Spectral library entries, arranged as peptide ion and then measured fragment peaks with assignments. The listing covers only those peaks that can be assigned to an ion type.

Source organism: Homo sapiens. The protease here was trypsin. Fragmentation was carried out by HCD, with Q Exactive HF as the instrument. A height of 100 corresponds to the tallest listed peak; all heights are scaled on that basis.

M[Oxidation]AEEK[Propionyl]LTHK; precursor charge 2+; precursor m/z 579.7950
84.0451;9(immonium E-H2O)  84.0817;51(immonium K-NH3)  86.0970;17(immonium L/I)  102.0557;16(immonium E)  110.0719;36(immonium H)
129.1027;44(y1-H2O)  130.0867;16(y1-NH3)  147.1130;35(y1)  155.0816;17(b2-CH4SO)  191.0856;100(a2)
219.0804;67(b2)  239.1143;10(int. TH)  266.1607;15(y2-H2O)  284.1230;9(b3-CH4SO)  284.1726;43(y2)
348.1227;35(b3)  385.2199;44(y3)  461.7539;20(y7-H2O^2)  480.2889;9(y4-H2O)  498.3055;20(y4)
506.2790;14(y8^2)  547.7974;88(parent-CH4SO^2)  570.7947;18(parent-H2O^2)  682.4253;41(y5)  774.3767;14(b6)
811.4672;63(y6)  922.4944;30(y7-H2O)  940.5100;90(y7)  993.5320;8(y8-H2O)  1011.5545;30(y8)
Estimated confidence: good

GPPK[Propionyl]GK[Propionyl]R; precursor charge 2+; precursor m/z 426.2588
70.0660;45(immonium P)  127.0870;100(a2)  155.0819;38(b2)  158.0933;1(y1-NH3)  175.1193;8(y1)
252.1344;2(b3)  254.1865;1(int. PK[Propionyl]-CO)  282.1828;2(int. PK[Propionyl])  349.2220;20(y5^2)  359.2422;2(y2)
397.7483;23(y6^2)  416.2610;14(y3)  417.7505;2(parent-NH3^2)  436.2578;2(b4)  600.3837;9(y4)
697.4362;70(y5)
Estimated confidence: good